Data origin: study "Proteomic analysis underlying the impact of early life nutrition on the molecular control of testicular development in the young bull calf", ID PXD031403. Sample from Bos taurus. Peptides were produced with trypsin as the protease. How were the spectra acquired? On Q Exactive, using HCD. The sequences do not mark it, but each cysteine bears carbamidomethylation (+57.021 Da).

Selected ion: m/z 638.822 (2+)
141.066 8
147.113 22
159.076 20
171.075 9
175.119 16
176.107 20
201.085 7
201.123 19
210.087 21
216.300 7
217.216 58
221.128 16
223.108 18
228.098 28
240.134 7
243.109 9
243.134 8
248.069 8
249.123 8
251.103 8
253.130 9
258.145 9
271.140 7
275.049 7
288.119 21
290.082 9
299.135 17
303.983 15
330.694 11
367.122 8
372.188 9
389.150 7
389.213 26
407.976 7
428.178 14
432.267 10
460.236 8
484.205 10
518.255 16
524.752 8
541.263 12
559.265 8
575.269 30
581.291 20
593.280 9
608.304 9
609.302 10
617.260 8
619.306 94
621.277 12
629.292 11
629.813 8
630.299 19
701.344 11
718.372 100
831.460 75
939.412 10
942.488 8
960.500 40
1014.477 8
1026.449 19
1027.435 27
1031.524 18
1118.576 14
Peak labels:
mz,ion
147.113,y1
389.213,y3
518.255,y4
619.306,y5
718.372,y6
831.460,y7
960.500,y8
1031.524,y9
1118.576,y10
159.076,b2
559.265,b6
258.145,y2-NH3
372.188,y3-NH3
701.344,y6-NH3
942.488,y8-H2O
141.066,b2-H2O
228.098,b3-H2O
299.135,b4-H2O
428.178,b5-H2O
541.263,b6-H2O
629.813,prec-H2O 2+
201.085,int AE
201.123,int VT
243.109,int NQ
243.134,int EL
288.119,int SAE
Best candidate: GTSAELVTENQK (confident, 99%)
Modifications: none | Chemical formula: C52H89N15O22 | Bond coverage: 9 of 11 | Protein: Cell cycle progression 1 (CCPG1, A0ABI0NTR9) | Residues: 377-388 | Protein's organism: Bos taurus | Neutral mass: 1275.629 Da | Order not fixed by the main ion series: G1-T2, N10-Q11